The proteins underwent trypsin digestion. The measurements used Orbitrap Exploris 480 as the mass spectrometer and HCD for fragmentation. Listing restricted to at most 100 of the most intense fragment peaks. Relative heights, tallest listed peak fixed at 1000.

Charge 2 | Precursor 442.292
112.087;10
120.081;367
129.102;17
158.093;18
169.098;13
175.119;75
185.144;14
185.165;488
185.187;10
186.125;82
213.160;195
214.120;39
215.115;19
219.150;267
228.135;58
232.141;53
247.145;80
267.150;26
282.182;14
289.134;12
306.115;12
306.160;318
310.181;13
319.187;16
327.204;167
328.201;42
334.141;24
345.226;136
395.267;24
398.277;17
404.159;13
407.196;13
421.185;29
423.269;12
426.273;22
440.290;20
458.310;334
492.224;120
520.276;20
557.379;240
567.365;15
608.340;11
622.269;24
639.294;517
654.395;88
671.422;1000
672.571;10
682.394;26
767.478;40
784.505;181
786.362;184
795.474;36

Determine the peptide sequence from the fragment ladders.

At charge 2+, a precursor m/z of 442.292 gives a neutral mass of 882.569 Da.

Series: y; read from: C-terminus; start: water plus a proton (19.018):
y1 175.119: +156.101 = R
y2 232.141: +57.022 = G
y3 345.226: +113.085 = L/I
y4 458.310: +113.084 = L/I
y5 557.379: +99.069 = V
y6 671.422: +114.043 = N
y7 784.505: +113.083 = L/I
The whole peptide (MH+) lies 99.07 above the last y ion, matching V

b series (read from the N-terminus; start 1.007, a proton):
b2 213.160: +212.153 = a gap (could be L/I + V, in either order)
b3 327.204: +114.044 = N
b4 426.273: +99.069 = V

Peptide match VLNVLLGR; calc. mass 882.565 Da. The mass differences alone cannot distinguish L from I.

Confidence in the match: 0.99
Labelled peaks: 112.087 -> immonium R-NH3 | 158.093 -> y1-NH3 | 175.119 -> y1 | 185.165 -> a2 | 186.125 -> internal NV-CO | 213.160 -> b2 | 214.120 -> internal NV | 215.115 -> y2-NH3 | 228.135 -> internal LN | 232.141 -> y2 | 327.204 -> b3 | 328.201 -> y3-NH3 | 345.226 -> y3 | 398.277 -> a4 | 426.273 -> b4 | 440.290 -> internal LNVL | 458.310 -> y4 | 557.379 -> y5 | 654.395 -> y6-NH3 | 671.422 -> y6 | 767.478 -> y7-NH3 | 784.505 -> y7